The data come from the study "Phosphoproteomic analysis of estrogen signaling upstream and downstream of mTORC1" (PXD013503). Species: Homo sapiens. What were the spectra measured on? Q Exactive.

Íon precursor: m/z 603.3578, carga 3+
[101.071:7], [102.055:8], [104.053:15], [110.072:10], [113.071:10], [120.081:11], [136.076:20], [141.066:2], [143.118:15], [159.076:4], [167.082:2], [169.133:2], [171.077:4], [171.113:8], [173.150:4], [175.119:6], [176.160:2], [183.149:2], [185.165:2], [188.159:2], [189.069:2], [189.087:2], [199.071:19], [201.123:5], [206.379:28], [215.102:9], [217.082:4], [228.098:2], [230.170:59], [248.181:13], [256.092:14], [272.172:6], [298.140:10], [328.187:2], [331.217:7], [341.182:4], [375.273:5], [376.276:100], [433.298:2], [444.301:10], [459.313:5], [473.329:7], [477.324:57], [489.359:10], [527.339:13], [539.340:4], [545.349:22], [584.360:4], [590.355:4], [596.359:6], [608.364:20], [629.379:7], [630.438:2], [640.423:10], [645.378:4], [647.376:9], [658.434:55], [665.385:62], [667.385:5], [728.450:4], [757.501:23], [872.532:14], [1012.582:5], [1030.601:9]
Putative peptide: [+229.1629]-TLTLVDTGIGMTK[+229.1629]
Match probability: 0.50
Not ruled out: [+229.1629]-TLTIVDTGIGMTK[+229.1629] 0.50
Fragment annotation (top candidate):
- imm(M), 104.05
- int TG-H2O, 141.07
- int GI-CO, 143.12
- int TG, 159.08
- int GI, 171.11
- int GM, 189.07
- int DT-CO, 189.09
- int DT-H2O, 199.07
- int VD, 215.10
- int DT, 217.08
- whole tag, 230.17
- int LVD, 328.19
- b1, 331.22
- y1, 376.28
- b2, 444.30
- y2-H2O, 459.31
- y2, 477.32
- b3-H2O, 527.34
- b3, 545.35
- y3-H2O, 590.36
- y3, 608.36
- a4, 630.44
- b4-H2O, 640.42
- y4-H2O, 647.38
- b4, 658.43
- y4, 665.39
- b5, 757.50
- b6, 872.53
- b8-H2O, 1012.58
- b8, 1030.60